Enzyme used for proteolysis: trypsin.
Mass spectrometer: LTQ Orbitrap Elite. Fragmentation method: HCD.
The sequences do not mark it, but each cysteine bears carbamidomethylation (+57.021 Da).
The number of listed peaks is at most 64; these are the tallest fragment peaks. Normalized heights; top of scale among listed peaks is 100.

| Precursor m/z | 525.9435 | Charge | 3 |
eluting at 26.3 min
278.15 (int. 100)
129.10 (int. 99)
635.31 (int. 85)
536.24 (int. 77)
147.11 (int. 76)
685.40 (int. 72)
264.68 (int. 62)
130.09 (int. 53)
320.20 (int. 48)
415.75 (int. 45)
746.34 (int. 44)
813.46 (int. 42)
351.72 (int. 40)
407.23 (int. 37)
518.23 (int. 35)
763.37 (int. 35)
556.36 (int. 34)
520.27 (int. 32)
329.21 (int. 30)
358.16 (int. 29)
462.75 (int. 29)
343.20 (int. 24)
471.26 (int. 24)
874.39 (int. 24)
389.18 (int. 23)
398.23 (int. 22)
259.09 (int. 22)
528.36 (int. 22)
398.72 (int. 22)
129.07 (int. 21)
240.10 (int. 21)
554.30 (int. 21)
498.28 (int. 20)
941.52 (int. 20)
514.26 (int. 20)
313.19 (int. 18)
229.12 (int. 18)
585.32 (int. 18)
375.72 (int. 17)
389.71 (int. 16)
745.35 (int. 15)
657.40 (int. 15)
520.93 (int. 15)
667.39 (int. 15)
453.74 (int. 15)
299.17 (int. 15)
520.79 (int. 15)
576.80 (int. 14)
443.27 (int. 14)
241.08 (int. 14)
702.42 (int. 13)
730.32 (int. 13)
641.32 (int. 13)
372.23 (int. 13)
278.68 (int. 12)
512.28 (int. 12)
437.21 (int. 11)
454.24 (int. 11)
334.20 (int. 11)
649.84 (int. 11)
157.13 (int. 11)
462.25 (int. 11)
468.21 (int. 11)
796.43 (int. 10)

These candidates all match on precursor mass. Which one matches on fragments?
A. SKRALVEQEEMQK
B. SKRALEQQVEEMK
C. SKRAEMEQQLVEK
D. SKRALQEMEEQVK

Result: B, SKRALEQQVEEMK. Ion matches (b and y): 5 for A, 18 for B, 3 for C and 8 for D.

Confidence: high
Assignments:
147.11	y1 +K
278.15	y2 +M
536.24	y4 +EE
635.31	y5 +V
763.37	y6 +Q
454.24	y11^3
372.23	b3 +SKR
443.27	b4 +A
556.36	b5 +L
278.68	b5^2
685.40	b6 +E
343.20	b6^2
813.46	b7 +Q
407.23	b7^2
941.52	b8 +Q
471.26	b8^2
520.79	b9^2 +V
585.32	b10^2 +E
649.84	b11^2 +E
129.10	y1-H2O
130.09	y1-NH3
389.18	y3-H2O
518.23	y4-H2O
745.35	y6-H2O
746.34	y6-NH3
874.39	y7-NH3
437.21	y7-H2O^2
667.39	b6-H2O
334.20	b6-H2O^2
796.43	b7-NH3
398.23	b7-H2O^2
398.72	b7-NH3^2
462.25	b8-H2O^2
462.75	b8-NH3^2
512.28	b9-NH3^2
576.80	b10-NH3^2
641.32	b11-NH3^2
528.36	a5
657.40	a6
520.27	parent-NH3^3
229.12	internal VE
241.08	internal EE-H2O
259.09	internal EE
358.16	internal VEE